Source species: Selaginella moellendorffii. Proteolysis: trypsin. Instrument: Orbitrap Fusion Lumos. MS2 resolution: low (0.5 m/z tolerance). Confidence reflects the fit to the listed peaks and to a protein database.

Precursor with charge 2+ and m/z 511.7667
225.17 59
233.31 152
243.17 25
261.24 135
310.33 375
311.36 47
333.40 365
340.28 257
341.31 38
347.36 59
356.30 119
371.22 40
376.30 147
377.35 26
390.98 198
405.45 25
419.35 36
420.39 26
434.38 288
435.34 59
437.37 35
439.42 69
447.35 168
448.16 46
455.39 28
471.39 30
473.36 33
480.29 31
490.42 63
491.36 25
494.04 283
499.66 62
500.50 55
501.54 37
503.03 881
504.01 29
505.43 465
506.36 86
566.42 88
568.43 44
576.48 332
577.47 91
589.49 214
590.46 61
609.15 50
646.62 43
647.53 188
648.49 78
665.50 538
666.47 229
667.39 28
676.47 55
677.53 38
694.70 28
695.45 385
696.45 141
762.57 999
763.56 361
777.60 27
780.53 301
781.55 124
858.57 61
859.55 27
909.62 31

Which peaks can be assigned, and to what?
y3 +TAR 347.36 | y4 +S 434.38 | y5 +A 505.43 | y6 +A 576.48 | y7 +A 647.53 | y8 +D 762.57 | y9 +F 909.62 | y9^2+ 455.39 | b2 +LF 261.24 | b3 +D 376.30 | b4 +A 447.35 | b6 +AA 589.49 | b7 +S 676.47 | b8 +T 777.60 | a2 233.31 | a4 419.35 | a5 490.42 | parent-H2O^2+ 503.03 | b3 M+1 377.35 | y4 M+1 435.34 | b4 M+1 448.16 | y5 M+1 506.36 | y6 M+1 577.47 | b6 M+1 590.46 | y8 M+1 763.56

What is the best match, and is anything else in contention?
LFDAAASTAR [99%]